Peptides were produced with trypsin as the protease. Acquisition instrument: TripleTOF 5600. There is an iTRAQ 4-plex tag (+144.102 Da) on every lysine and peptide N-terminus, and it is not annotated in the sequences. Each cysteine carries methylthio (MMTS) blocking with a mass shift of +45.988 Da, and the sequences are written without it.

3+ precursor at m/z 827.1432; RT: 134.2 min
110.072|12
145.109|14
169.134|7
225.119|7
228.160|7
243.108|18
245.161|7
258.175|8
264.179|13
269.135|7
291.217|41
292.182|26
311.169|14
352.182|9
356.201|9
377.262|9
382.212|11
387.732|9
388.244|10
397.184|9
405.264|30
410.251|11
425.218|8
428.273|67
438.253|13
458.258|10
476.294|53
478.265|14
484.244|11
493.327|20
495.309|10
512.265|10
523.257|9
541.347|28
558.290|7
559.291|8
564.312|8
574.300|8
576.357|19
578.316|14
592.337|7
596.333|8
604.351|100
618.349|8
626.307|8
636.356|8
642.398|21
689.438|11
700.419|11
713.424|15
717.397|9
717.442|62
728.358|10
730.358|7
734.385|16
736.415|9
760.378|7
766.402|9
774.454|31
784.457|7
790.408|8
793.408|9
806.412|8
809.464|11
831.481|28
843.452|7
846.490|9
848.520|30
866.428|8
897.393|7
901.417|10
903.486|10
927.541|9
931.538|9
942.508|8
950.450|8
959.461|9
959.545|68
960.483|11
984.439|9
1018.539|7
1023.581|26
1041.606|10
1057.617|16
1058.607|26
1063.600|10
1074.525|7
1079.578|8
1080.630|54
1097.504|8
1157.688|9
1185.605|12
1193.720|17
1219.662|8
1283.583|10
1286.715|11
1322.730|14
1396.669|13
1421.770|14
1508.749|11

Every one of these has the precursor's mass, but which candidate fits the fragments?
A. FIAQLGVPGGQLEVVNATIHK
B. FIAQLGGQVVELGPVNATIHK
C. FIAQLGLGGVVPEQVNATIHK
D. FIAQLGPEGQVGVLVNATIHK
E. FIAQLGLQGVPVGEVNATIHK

B; FIAQLGGQVVELGPVNATIHK.

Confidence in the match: confident
Peak labels: 604.351: b4; 959.545: b8; 428.273: y2; 717.442: b5; 1080.630: y9; 476.294: b3; 291.217: y1; 774.454: b6; 405.264: b2; 831.481: b7; 292.182: b1; 1058.607: b9; 642.398: y4; 576.357: a4; 243.108: int(GGQ); 1193.720: y10; 145.109: cleaved tag; 311.169: int(PVN); 1322.730: y11; 264.179: a1; 110.072: imm. H; 700.419: b5-NH3; 809.464: y6-H2O; 1286.715: b11; 1063.600: y9-NH3; 377.262: a2; 1157.688: b10; 942.508: b8-NH3